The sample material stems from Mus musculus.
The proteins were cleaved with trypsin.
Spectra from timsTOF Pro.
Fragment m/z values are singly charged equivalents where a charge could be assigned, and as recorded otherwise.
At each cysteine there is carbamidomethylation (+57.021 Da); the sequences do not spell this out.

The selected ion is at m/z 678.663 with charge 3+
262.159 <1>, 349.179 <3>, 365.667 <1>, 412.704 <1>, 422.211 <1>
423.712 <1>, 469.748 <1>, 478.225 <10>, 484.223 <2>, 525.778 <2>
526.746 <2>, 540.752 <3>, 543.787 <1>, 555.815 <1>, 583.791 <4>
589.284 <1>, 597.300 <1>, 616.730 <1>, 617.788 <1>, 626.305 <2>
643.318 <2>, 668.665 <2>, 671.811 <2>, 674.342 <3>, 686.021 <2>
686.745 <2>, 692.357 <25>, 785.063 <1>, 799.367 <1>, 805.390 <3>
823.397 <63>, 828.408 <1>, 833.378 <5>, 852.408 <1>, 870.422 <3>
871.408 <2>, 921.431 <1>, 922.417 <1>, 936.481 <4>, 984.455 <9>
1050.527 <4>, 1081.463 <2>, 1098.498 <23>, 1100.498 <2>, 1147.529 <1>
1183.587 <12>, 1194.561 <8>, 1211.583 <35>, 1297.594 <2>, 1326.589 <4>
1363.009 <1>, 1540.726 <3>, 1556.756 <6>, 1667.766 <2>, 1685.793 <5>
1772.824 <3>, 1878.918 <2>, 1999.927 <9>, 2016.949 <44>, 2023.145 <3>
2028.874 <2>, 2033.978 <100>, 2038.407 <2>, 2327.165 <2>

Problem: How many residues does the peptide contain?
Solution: Its length is 16 residues.

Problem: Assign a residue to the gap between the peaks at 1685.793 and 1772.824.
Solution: Subtraction gives 87.031, which matches the residue mass of serine (S) (87.032).

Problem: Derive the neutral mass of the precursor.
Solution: The neutral mass is 2032.967 Da, from (m/z − 1.00728) × 3.

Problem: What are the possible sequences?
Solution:
* LQHENTFNNIMK[+86.0368]ESSR	probable, 90%

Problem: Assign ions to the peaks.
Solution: 349.179: y(3) | 478.225: y(4) | 692.357: y(5) | 823.397: y(6) | 936.481: y(7) | 1050.527: y(8) | 984.455: b(8) | 1098.498: b(9) | 1211.583: b(10) | 671.811: b(11)++ | 1556.756: b(12) | 1685.793: b(13) | 1772.824: b(14) | 674.342: y(5)-H2O | 805.390: y(6)-H2O | 1147.529: y(9)-NH3 | 852.408: b(7)-H2O | 484.223: b(8)-NH3++ | 1081.463: b(9)-NH3 | 540.752: b(9)-H2O++ | 1194.561: b(10)-NH3 | 921.431: b(15)-H2O++ | 1183.587: a(10) | 2033.978: precursor

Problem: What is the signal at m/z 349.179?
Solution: Identity of m/z 349.179: y(3) - the last 3 residues (SSR), charge 1+.

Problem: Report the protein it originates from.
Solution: Acetyl-coenzyme A thioesterase (Acot12, Q9DBK0), residues 149 to 164.

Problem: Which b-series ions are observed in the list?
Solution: b8, b9, b10, b11, b12, b13 and b14.

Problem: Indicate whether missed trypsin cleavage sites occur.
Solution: No missed sites.